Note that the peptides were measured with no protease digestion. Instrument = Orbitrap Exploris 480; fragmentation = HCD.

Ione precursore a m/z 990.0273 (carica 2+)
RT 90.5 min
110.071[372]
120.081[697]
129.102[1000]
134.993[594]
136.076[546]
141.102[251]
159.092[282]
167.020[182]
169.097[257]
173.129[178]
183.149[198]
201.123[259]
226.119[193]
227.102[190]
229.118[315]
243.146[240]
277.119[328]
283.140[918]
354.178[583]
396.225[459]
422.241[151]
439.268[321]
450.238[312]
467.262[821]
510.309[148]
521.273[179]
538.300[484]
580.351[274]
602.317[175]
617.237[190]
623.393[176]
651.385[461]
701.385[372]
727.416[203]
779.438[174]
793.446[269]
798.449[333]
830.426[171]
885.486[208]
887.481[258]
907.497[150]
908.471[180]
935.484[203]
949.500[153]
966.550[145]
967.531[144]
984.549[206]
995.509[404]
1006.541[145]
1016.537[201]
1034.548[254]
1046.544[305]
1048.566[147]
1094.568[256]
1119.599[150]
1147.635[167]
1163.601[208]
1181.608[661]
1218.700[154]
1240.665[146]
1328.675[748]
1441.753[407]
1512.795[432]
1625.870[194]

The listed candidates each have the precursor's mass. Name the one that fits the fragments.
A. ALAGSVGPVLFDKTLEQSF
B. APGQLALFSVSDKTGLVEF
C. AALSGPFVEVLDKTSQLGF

Best fit: B
Totals of matched b and y ions: 1 for A, 19 for B and 1 for C.

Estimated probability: 99%
Labelled peaks: 793.45: y7, 908.47: y8, 995.51: y9, 1094.57: y10, 1181.61: y11, 1328.68: y12, 1441.75: y13, 1512.80: y14, 1625.87: y15, 169.10: b2, 226.12: b3, 354.18: b4, 467.26: b5, 538.30: b6, 651.39: b7, 798.45: b8, 885.49: b9, 984.55: b10, 907.50: b18++, 277.12: y2-H2O, 1163.60: y11-H2O, 450.24: b5-NH3, 521.27: b6-NH3, 966.55: b10-H2O, 967.53: b10-NH3, 141.10: a2, 439.27: a5, 623.39: a7, 201.12: internal-VE-CO, 229.12: internal-VE, 283.14: internal-PGQ, 396.23: internal-PGQL, 120.08: imm(F)